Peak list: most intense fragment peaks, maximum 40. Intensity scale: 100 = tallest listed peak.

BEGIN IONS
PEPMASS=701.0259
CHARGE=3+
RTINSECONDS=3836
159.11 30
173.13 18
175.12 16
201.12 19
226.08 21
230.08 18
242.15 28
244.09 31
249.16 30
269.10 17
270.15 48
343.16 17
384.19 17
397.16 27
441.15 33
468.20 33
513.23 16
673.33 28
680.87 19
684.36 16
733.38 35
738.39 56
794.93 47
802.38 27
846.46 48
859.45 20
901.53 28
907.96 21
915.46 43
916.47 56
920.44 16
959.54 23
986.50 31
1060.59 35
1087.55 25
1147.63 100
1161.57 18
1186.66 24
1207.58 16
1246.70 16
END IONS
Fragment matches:
internal NE-H2O 226.08
internal DN 230.08
a2 242.15
internal NE 244.09
b2 270.15
internal LDN 343.16
b3 384.19
b4 513.23
y12++ 680.87
y6 733.38
y13++ 738.39
y14++ 794.93
y7 846.46
y15++ 859.45
y16-NH3++ 907.96
y16++ 916.47
y8 959.54
y9 1060.59
y10 1147.63
y11 1246.70
What it could be:
  [+27.9949]-LQNELDNVSTLLEEAEKK (more likely than not, 80%)

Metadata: Taxon: Homo sapiens. Conditions of this sample: strain: HEK-293T; material: cells; genotype: Flag-CDK4 overexpression; treatment: anti-Flag immunoprecipitation; time: 48 h after transfection; extract: Flag M2-agarose pull-down, SDS-PAGE. The digesting enzyme was trypsin. Fragmentation by HCD; spectra measured on Orbitrap Fusion Lumos.